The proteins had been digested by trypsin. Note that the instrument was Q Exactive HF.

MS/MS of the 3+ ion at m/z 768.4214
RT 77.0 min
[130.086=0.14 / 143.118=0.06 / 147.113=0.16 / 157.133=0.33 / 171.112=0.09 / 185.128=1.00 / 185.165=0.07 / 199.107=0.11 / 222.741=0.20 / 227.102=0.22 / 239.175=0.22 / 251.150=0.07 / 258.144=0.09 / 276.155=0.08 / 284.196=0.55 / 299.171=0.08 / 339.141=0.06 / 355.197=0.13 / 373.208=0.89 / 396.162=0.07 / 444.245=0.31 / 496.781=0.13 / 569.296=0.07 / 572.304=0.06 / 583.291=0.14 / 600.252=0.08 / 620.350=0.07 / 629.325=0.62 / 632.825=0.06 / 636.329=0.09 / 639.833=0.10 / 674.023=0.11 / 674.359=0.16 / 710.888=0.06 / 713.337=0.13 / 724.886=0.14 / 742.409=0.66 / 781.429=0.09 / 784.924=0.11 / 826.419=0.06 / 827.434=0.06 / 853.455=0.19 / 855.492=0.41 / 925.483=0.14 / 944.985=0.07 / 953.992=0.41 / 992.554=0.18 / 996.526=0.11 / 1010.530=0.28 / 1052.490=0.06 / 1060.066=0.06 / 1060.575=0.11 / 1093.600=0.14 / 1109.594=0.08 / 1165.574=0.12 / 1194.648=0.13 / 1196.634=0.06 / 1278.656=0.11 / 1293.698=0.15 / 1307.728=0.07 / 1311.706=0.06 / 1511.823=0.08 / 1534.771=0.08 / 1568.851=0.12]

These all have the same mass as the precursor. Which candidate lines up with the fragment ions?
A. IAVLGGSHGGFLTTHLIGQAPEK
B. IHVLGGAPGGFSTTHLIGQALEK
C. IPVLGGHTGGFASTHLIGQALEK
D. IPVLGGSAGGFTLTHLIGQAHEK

Answer: A
Matches (b and y ions) = 27 for A, 5 for B, 3 for C and 2 for D.

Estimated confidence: very high, 99%
Matched peaks:
130.086	y1-NH3
143.118	AV-CO internal
147.113	y1
157.133	a2
171.112	AV internal
185.128	b2
199.107	PE-CO internal
227.102	PE internal
251.150	HL internal
258.144	y2-H2O
276.155	y2
284.196	b3
299.171	IGQ internal
339.141	GGSH internal
355.197	y3-H2O
373.208	y3
444.245	y4
496.781	y9++
572.304	y5
629.325	y6
674.023	y20+++
674.359	y20+++ isotope
724.886	b15++
742.409	y7
781.429	b16++
784.924	y15++
853.455	y16++
855.492	y8
925.483	y18++
944.985	y19-H2O++
953.992	y19++
992.554	y9
996.526	b11
1010.530	y20++
1060.066	y21++
1060.575	y21++ isotope
1093.600	y10
1194.648	y11
1293.698	b14-H2O
1307.728	y12
1311.706	b14
1511.823	y14
1568.851	y15